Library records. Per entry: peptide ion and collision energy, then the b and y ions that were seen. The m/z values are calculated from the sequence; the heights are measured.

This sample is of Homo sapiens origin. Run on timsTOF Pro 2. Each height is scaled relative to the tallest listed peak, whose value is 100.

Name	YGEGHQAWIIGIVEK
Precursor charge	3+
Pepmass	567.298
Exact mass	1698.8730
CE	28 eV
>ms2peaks
[375.224] 100 y3+,
[465.199] 54 b8++,
[488.308] 31 y4+,
[545.329] 87 y5+,
[658.413] 45 y6+,
[672.274] 30 b6+,
[743.311] 59 b7+,
[768.912] 83 y14++,
[771.497] 45 y7+,
[929.390] 14 b8+,
[957.577] 83 y8+,
[1156.672] 15 y10+

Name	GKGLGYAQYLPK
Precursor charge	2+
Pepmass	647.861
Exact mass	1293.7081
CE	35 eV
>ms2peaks
[244.166] 100 y2+,
[413.251] 15 b5+,
[520.313] 41 y4+,
[647.351] 69 b7+,
[648.372] 38 y5+,
[775.410] 38 b8+,
[882.472] 58 y7+,
[939.493] 66 y8+,
[1051.557] 74 b10+,
[1052.578] 85 y9+,
[1109.599] 36 y10+

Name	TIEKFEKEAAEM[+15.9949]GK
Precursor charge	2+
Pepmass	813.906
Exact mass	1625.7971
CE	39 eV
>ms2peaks
[344.182] 97 b3+,
[351.170] 51 y3+,
[472.277] 78 b4+,
[480.212] 31 y4+,
[551.249] 100 y5+,
[619.345] 90 b5+,
[622.286] 38 y6+,
[751.329] 83 y7+,
[876.483] 36 b7+,
[879.424] 36 y8+,
[1008.467] 96 y9+,
[1076.562] 35 b9+,
[1147.599] 14 b10+,
[1155.535] 83 y10+,
[1276.642] 72 b11+,
[1283.630] 14 y11+,
[1412.673] 29 y12+

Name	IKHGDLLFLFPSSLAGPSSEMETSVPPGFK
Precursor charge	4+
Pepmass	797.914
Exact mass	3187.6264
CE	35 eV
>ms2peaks
[389.235] 23 b7++,
[448.255] 9 y4+,
[519.311] 53 b9++,
[545.308] 100 y5+,
[644.377] 10 y6+,
[731.409] 56 y7+,
[784.945] 38 b14++,
[832.456] 12 y8+,
[961.499] 36 y9+,
[1002.983] 59 y20++,
[1037.614] 55 b9+,
[1049.054] 24 b20++,
[1092.539] 21 y10+,
[1179.096] 31 b22++

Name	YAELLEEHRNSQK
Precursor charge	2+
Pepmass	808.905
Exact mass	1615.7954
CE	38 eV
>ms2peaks
[235.108] 89 b2+,
[362.203] 44 y3+,
[364.150] 100 b3+,
[477.234] 54 b4+,
[590.318] 47 b5+,
[632.347] 35 y5+,
[898.449] 51 y7+,
[985.463] 20 b8+,
[1027.492] 43 y8+,
[1140.576] 67 y9+,
[1141.564] 24 b9+,
[1253.660] 36 y10+

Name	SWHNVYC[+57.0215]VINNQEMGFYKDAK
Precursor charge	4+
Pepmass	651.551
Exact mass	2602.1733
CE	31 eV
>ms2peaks
[333.177] 26 y3+,
[411.178] 85 b3+,
[461.272] 69 y4+,
[474.195] 28 b7++,
[523.729] 49 b8++,
[525.220] 56 b4+,
[608.787] 32 y10++,
[624.289] 81 b5+,
[624.335] 14 y5+,
[722.830] 70 y12++,
[771.404] 12 y6+,
[779.372] 100 y13++,
[787.352] 52 b6+,
[828.425] 48 y7+,
[828.906] 14 y14++,
[908.921] 26 y15++,
[947.383] 60 b7+,
[959.466] 16 y8+,
[990.453] 14 y16++,
[1046.451] 26 b8+,
[1088.508] 57 y9+,
[1159.535] 49 b9+,
[1216.567] 14 y10+,
[1330.610] 32 y11+

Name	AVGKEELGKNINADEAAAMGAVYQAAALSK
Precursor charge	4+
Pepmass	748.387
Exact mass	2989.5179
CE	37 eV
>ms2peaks
[347.229] 34 y3+,
[418.266] 66 y4+,
[426.235] 67 y8++,
[485.272] 12 b5+,
[489.303] 24 y5+,
[560.340] 100 y6+,
[614.314] 44 b6+,
[662.865] 47 b13++,
[688.399] 10 y7+,
[720.378] 11 b14++,
[727.398] 10 b7+,
[784.899] 37 b15++,
[820.418] 48 b16++,
[851.462] 58 y8+,
[855.936] 60 b17++,
[869.427] 67 y18++,
[891.455] 30 b18++,
[950.531] 12 y9+,
[1021.005] 71 b21++,
[1021.568] 46 y10+,
[1026.558] 26 b10+,
[1070.539] 80 b22++,
[1078.589] 35 y11+,
[1139.642] 61 b11+

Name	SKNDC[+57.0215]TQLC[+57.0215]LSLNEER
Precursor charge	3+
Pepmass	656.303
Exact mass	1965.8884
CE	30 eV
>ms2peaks
[274.127] 65 y4++,
[304.162] 34 y2+,
[330.669] 100 y5++,
[417.674] 32 b7++,
[430.727] 20 y7++,
[433.204] 36 y3+,
[445.204] 42 b4+,
[474.216] 29 b8++,
[510.743] 38 y8++,
[547.247] 56 y4+,
[605.235] 47 b5+,
[654.290] 43 b11++,
[660.331] 56 y5+,
[706.282] 17 b6+,
[747.363] 69 y6+,
[834.341] 34 b7+,
[860.447] 44 y7+,
[876.388] 46 y14++,
[947.425] 11 b8+,
[1020.478] 34 y8+,
[1107.456] 37 b9+,
[1133.562] 38 y9+,
[1220.540] 48 b10+,
[1307.572] 17 b11+

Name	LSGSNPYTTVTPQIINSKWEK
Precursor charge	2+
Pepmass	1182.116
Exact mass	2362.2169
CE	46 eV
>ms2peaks
[459.220] 43 b5+,
[677.362] 23 y5+,
[791.405] 100 y6+,
[820.384] 21 b8+,
[921.431] 42 b9+,
[1017.573] 98 y8+,
[1020.500] 49 b10+,
[1121.547] 79 b11+,
[1218.600] 43 b12+,
[1242.684] 43 y10+,
[1343.732] 47 y11+,
[1442.800] 45 y12+,
[1543.848] 38 y13+,
[1572.827] 43 b15+

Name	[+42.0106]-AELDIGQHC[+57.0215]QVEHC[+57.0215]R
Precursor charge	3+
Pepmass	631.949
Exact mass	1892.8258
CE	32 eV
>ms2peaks
[243.098] 18 b2+,
[472.209] 34 y3+,
[563.237] 41 y8++,
[601.251] 75 y4+,
[655.777] 72 y10++,
[712.320] 32 y11++,
[769.833] 61 y12++,
[826.375] 100 y13++,
[828.378] 66 y6+,
[890.896] 72 y14++,
[988.409] 66 y7+,
[1125.468] 34 y8+

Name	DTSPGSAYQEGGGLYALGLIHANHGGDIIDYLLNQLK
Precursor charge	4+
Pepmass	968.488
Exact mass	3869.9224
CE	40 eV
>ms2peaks
[304.114] 40 b3+,
[388.255] 35 y3+,
[401.167] 9 b4+,
[446.269] 29 y7++,
[458.188] 29 b5+,
[502.298] 37 y4+,
[503.782] 32 y8++,
[545.220] 37 b6+,
[560.324] 74 y9++,
[615.382] 44 y5+,
[616.257] 60 b7+,
[702.890] 10 y12++,
[728.466] 35 y6+,
[731.401] 19 y13++,
[779.321] 34 b8+,
[799.930] 31 y14++,
[856.952] 40 y15++,
[891.530] 47 y7+,
[892.471] 39 y16++,
[907.379] 21 b9+,
[961.000] 30 y17++,
[1006.557] 100 y8+,
[1017.542] 33 y18++,
[1036.422] 9 b10+,
[1044.505] 8 b21++,
[1074.084] 8 y19++,
[1093.443] 45 b11+,
[1102.595] 67 y20++,
[1119.641] 16 y9+,
[1159.137] 43 y21++,
[1194.655] 46 y22++,
[1205.575] 8 b24++,
[1207.486] 40 b13+,
[1232.725] 33 y10+,
[1276.187] 50 y23++,
[1320.570] 10 b14+,
[1332.729] 27 y24++,
[1347.752] 29 y11+,
[1361.240] 50 y25++,
[1376.652] 16 b28++,
[1389.750] 24 y26++,
[1404.773] 25 y12+,
[1418.261] 8 y27++,
[1461.795] 19 y13+,
[1482.782] 27 y28++,
[1546.812] 18 y29++,
[1598.854] 34 y14+

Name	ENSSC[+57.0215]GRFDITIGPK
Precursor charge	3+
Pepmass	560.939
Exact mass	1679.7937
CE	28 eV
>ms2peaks
[301.187] 100 y3+,
[414.271] 58 y4+,
[515.319] 11 y5+,
[552.314] 81 y10++,
[628.403] 36 y6+,
[632.329] 45 y11++,
[675.845] 75 y12++,
[719.361] 38 y13++,
[776.383] 58 y14++